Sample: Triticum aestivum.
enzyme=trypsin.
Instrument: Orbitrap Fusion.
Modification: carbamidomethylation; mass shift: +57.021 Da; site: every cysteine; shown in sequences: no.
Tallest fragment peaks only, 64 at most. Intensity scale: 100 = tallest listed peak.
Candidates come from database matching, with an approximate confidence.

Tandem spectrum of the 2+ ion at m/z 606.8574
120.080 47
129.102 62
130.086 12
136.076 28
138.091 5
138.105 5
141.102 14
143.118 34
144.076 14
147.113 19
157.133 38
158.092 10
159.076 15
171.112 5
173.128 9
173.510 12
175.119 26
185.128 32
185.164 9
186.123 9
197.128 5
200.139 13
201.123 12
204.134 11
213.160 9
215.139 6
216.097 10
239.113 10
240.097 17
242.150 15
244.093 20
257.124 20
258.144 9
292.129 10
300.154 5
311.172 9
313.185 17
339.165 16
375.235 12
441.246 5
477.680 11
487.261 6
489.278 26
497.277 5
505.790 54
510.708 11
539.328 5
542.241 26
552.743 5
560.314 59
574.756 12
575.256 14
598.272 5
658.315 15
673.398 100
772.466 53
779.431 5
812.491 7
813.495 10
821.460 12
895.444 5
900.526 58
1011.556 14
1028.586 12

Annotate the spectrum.
157.133 a2
158.092 y1-NH3
173.128 int SL-CO
175.119 y1
185.128 b2
185.164 int VL-CO
201.123 int SL
213.160 int VL
242.150 int LQ
257.124 int QQ
313.185 b3
375.235 y3
441.246 b4
489.278 y4
505.790 y9-H2O++
560.314 y5
673.398 y6
772.466 y7
900.526 y8
1011.556 y9-NH3
1028.586 y9

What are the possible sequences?
ALQQVLANSLR
Confidence in the match: 99%
Alternative assignments: none in contention